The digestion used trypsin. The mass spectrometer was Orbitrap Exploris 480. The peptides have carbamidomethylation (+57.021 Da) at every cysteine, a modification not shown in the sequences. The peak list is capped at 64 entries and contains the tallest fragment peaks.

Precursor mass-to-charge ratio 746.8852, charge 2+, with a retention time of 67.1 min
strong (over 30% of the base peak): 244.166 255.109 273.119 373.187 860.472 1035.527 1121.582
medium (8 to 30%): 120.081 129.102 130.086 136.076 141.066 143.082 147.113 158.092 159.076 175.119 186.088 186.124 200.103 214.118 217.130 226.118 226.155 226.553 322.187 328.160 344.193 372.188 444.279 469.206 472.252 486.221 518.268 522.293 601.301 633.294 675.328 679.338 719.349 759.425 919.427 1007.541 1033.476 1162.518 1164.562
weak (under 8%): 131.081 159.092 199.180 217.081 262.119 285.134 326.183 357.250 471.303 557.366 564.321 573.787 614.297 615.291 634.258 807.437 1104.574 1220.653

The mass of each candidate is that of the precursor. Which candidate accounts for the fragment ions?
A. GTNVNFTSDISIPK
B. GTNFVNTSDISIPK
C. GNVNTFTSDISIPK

A = GTNVNFTSDISIPK. Matches among the b and y ions: 14 for A, 11 for B and 9 for C.

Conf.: 99%
Fragment ions: y2 at 244.17, y10 at 1121.58, b3 at 273.12, b3-18 at 255.11, y8 at 860.47, y1-18 at 129.10, int(NV-28) at 186.12, y9 at 1007.54, a4 at 344.19, b2-18 at 141.07, y1 at 147.11, imm(F) at 120.08, y4 at 444.28, y7 at 759.43, b6 at 633.29, b4 at 372.19, int(NV) at 214.12, int(NVN) at 328.16, y2-18 at 226.16, b2 at 159.08, b5-17 at 469.21, y1-17 at 130.09, b6-18 at 615.29, y5 at 557.37, int(NF) at 262.12, y11 at 1220.65, y3 at 357.25, a2 at 131.08